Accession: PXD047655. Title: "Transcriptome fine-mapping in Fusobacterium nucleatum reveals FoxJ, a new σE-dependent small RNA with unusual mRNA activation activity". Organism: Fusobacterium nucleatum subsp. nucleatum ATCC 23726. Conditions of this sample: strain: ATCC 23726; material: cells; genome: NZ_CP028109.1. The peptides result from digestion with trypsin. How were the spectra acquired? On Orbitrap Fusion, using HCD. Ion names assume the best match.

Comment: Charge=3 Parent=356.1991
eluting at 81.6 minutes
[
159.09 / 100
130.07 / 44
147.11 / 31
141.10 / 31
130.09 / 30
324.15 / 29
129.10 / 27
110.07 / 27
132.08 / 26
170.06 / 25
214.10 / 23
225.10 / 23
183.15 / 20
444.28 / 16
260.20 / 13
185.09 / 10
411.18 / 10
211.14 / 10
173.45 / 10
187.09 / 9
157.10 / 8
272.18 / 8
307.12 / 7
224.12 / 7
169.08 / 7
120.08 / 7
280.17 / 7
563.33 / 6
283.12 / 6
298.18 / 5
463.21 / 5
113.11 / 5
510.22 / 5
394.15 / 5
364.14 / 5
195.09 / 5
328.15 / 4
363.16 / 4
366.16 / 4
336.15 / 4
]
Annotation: Imm-H (110.07), y1-H2O (129.10), y1-NH3 (130.09), y1 (147.11), Imm-W (159.09), y2 (260.20), a2 (272.18), SPL-H2O internal (280.17), SPL internal (298.18), WHS internal (411.18), y4 (444.28), WWH internal (510.22), y5-H2O (563.33)
Possible peptides:
1. LWWHSPLK (fairly high)
Calculated monoisotopic mass: 1065.5760 Da | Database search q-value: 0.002 | From protein: Peptidase, S9A/B/C family, catalytic domain protein (dap2, D5RCG9) | Residues: 577-584 | Species: Fusobacterium nucleatum | Measured neutral mass: 1065.575 Da | Residues whose order the peaks leave open: L1-H4, S5-P6